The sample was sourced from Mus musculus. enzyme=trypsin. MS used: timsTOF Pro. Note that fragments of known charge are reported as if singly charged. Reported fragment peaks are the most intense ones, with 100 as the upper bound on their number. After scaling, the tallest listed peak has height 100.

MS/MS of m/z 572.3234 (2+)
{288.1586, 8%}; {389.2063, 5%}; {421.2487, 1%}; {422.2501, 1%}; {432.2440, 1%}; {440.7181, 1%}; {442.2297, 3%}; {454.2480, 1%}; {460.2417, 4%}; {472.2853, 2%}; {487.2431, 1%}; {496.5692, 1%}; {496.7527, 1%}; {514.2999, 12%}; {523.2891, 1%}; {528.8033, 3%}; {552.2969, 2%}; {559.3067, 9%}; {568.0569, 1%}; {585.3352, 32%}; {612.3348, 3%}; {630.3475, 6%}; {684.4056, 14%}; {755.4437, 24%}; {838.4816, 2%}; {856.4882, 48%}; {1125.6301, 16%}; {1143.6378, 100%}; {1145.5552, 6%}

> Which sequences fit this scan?
SK(lac)TAVAPIER (confidence 90%)

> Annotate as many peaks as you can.
288.1586 b2, 389.2063 b3, 432.2440 a4, 442.2297 b4-H2O, 460.2417 b4, 514.2999 y4, 528.8033 y9^2+, 559.3067 b5, 585.3352 y5, 612.3348 b6-H2O, 630.3475 b6, 684.4056 y6, 755.4437 y7, 838.4816 y8-H2O, 856.4882 y8, 1143.6378 parent

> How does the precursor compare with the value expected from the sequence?
By calculation the m/z is 572.3220, which means an error of +2.4 ppm.

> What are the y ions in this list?
y4, y5, y6, y7, y8 and y9.